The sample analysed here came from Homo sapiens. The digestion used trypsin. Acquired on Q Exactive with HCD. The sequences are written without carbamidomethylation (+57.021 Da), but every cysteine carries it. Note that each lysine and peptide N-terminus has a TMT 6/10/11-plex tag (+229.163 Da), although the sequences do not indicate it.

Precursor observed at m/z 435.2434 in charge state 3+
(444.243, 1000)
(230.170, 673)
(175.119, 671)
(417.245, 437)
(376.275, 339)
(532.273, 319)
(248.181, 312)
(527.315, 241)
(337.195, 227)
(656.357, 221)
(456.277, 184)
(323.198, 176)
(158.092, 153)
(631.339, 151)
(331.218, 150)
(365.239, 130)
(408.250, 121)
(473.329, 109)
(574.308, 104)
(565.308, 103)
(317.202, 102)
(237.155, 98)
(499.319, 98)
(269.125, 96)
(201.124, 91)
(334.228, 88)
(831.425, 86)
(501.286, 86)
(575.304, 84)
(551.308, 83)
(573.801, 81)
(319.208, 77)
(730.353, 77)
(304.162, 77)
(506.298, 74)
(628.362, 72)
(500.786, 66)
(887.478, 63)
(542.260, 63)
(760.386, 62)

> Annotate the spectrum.
158.09 (y1-NH3), 175.12 (y1), 230.17 (cleaved tag), 237.16 (b2^2), 304.16 (y2), 317.20 (b1), 337.20 (b4^2), 417.25 (y3), 444.24 (b6^2), 456.28 (b2-NH3), 500.79 (b7^2), 527.32 (b3-NH3), 532.27 (y4), 565.31 (b8^2), 631.34 (y5), 656.36 (b4-NH3), 760.39 (y6), 831.43 (y7), 887.48 (b6)

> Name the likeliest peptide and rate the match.
SRAEVDLER [0.99]

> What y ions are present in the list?
y1, y2, y3, y4, y5, y6 and y7.

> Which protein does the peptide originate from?
GMP reductase 1 (GMPR, P36959), residues 26 to 34.

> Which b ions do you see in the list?
b1, b2, b4, b6, b7 and b8.

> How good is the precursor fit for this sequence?
With a calculated m/z of 435.2438, the error comes to -0.8 ppm.